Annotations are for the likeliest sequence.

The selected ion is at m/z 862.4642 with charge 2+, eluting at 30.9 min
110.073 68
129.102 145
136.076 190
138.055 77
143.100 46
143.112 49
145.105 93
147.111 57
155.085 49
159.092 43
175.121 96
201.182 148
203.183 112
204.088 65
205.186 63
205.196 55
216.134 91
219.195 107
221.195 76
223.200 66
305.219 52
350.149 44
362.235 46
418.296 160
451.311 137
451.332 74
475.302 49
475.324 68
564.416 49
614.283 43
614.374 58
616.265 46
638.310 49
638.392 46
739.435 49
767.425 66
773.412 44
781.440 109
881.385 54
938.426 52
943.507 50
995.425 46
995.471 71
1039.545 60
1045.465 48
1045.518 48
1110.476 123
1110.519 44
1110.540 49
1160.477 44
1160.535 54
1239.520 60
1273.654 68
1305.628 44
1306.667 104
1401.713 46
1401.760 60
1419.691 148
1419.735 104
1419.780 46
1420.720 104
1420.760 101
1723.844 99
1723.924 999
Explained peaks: y1 +K[iTRAQ8plex] 451.311, y2 +Y 614.374, y5 +EEA 943.507, y8 +TFD 1306.667, b1 +[iTRAQ8plex]-L 418.296, b4 +TFD 781.440, b6 +EE 1039.545, b7 +A 1110.540, precursor 1723.924, imm(Y) 136.076
Match: [iTRAQ8plex]-LTFDEEAYK[iTRAQ8plex]
Assignment confidence: probable
Elemental formula: C65[13C]14H122N16[15N]2O24
Mass error: -8.8 ppm
Bonds covered: 5 of 8
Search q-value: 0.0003
Protein match: Protein HTATIP2 (HTATIP2, A0ABI7Z7N9)
Position in protein: 105-113
Taxon: Felis catus
Precursor neutral mass: 1722.914 Da

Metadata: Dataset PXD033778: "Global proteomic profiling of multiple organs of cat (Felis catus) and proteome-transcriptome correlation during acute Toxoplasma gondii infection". In terms of species, the sample is from Felis catus. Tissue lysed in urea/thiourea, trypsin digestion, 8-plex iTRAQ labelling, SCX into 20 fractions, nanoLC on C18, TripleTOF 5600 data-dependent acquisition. Proteolytic enzyme: trypsin. Recorded on TripleTOF 5600.